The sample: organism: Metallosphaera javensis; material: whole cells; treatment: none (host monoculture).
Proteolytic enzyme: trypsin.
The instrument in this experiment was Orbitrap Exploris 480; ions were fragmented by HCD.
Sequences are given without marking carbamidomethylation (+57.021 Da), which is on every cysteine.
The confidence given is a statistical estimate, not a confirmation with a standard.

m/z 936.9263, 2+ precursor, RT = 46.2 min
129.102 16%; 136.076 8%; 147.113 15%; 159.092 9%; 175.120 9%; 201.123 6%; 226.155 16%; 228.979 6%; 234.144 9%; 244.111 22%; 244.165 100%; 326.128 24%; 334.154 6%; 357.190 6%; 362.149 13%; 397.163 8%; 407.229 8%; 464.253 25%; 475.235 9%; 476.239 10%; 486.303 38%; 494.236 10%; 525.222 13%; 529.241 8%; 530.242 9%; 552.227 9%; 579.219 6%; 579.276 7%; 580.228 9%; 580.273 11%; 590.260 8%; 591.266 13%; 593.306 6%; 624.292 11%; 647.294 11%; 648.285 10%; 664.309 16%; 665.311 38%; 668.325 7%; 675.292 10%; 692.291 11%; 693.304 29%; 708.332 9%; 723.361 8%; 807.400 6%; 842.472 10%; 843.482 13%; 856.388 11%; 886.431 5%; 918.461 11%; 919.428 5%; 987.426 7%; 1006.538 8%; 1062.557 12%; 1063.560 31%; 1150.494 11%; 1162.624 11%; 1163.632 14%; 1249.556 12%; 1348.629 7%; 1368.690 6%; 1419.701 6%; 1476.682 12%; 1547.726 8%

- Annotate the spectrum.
  147.113 (y1 +K), 234.144 (y2 +S), 668.325 (y6), 856.388 (y8 +GM), 987.426 (y9 +M), 1150.494 (y10 +Y), 1249.556 (y11 +V), 1348.629 (y12 +V), 1476.682 (y14 +GA), 1547.726 (y15 +A), 326.128 (b3 +MGH), 397.163 (b4 +A), 525.222 (b6 +GA), 624.292 (b7 +V), 723.361 (b8 +V), 886.431 (b9 +Y), 129.102 (y1-H2O), 136.076 (immonium Y)

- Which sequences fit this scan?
  MGHAGAVVYMGMGTFESK
Confidence in the match: 0.99